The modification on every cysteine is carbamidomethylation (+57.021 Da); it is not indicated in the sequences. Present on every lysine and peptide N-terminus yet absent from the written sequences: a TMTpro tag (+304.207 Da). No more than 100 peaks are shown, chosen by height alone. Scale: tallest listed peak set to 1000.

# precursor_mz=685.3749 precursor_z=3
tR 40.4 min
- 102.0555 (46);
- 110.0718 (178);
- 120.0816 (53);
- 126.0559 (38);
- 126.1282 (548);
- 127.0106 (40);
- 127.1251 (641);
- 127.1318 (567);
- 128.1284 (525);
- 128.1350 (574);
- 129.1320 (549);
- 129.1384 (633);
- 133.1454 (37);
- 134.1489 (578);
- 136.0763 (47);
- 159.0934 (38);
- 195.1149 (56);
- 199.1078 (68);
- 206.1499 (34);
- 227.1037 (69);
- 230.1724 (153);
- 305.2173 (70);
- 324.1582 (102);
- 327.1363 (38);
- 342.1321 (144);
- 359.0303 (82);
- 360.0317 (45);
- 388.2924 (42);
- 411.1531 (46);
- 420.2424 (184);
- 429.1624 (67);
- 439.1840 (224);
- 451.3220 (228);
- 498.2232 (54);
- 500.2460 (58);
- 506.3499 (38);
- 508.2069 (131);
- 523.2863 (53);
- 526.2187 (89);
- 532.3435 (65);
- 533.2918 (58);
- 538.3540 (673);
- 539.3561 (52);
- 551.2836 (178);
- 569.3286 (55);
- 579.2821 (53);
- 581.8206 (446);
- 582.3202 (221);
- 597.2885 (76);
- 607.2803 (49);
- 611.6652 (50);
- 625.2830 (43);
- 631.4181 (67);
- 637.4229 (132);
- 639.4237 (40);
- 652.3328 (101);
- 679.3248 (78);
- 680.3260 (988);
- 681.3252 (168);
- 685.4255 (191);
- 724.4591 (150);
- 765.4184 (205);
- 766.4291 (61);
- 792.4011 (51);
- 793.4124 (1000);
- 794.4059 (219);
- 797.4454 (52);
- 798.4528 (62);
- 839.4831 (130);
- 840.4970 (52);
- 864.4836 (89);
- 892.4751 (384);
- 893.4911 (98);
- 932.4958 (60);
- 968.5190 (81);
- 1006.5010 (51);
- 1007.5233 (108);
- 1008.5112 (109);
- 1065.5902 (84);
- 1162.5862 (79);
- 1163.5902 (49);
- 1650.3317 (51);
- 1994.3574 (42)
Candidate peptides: {"DMELVPPEDSVSK": "very strong"}
Mods: only the fixed ones
Chemical formula: C77[13C]14H150N16[15N]4O30S
Calculated mass: 2053.0899 Da
Mass error: +6.3 ppm
Bond coverage: 12 of 12
Protein match: Ankyrin repeat and IBR domain-containing protein 1 (Ankib1, Q6ZPS6)
Location: 1009-1021
Species: Mus musculus
Residues the ladder does not order: none
Fragment ions:
102.0555  E immonium
126.1282  reporter ion
127.1251  reporter ion
127.1318  reporter ion
128.1284  reporter ion
128.1350  reporter ion
129.1320  reporter ion
129.1384  reporter ion
133.1454  reporter ion
134.1489  reporter ion
195.1149  internal PP
199.1078  internal PE-CO
227.1037  internal PE
305.2173  cleaved tag
324.1582  internal PPE
342.1321  internal PED
420.2424  b1
429.1624  internal PEDS
439.1840  internal PPED
451.3220  y1
523.2863  a2
526.2187  internal PPEDS
533.2918  y7 2+
538.3540  y2
539.3561  y2 isotope
551.2836  b2
581.8206  y8 2+
582.3202  y8 2+ isotope
625.2830  internal PPEDSV
637.4229  y3
652.3328  a3
680.3260  b3
681.3252  b3 isotope
724.4591  y4
765.4184  a4
793.4124  b4
839.4831  y5
864.4836  a5
892.4751  b5
968.5190  y6

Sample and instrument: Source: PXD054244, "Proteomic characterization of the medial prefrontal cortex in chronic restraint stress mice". Species sampled: Mus musculus. The sample: material: medial prefrontal cortex. Digestion of the proteins employed trypsin. Acquisition was done on Orbitrap Fusion Lumos.